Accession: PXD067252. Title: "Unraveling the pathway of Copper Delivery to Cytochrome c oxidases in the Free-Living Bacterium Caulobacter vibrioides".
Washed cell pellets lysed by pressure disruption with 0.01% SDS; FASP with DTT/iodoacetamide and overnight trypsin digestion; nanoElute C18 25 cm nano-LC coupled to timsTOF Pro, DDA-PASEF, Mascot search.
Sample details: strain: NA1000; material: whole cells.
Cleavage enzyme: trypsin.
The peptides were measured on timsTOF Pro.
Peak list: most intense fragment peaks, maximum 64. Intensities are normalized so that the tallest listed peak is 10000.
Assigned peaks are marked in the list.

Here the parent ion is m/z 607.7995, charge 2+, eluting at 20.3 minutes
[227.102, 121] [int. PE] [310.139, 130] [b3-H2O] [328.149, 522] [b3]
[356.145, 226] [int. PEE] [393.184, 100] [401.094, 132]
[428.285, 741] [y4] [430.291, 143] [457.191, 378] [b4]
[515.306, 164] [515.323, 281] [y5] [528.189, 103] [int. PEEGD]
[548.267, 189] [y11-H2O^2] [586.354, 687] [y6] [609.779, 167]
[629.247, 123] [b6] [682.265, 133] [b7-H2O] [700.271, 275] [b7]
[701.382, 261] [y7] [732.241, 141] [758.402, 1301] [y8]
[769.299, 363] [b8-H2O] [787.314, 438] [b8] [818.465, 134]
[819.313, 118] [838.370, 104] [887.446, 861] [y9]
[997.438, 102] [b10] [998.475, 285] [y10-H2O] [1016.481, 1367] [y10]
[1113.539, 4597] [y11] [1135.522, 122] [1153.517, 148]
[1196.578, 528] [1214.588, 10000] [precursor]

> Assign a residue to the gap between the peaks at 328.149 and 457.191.
The step is 129.042; glutamate (E) has residue mass 129.043 and matches it.

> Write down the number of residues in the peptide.
12 residues.

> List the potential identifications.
{"TPEEGDASPLAK": 0.99}

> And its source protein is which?
Mitochondrial-type Fe-S cluster assembly protein NFU (CCNA_00060, A0A0H3C5V1), residues 32 to 43.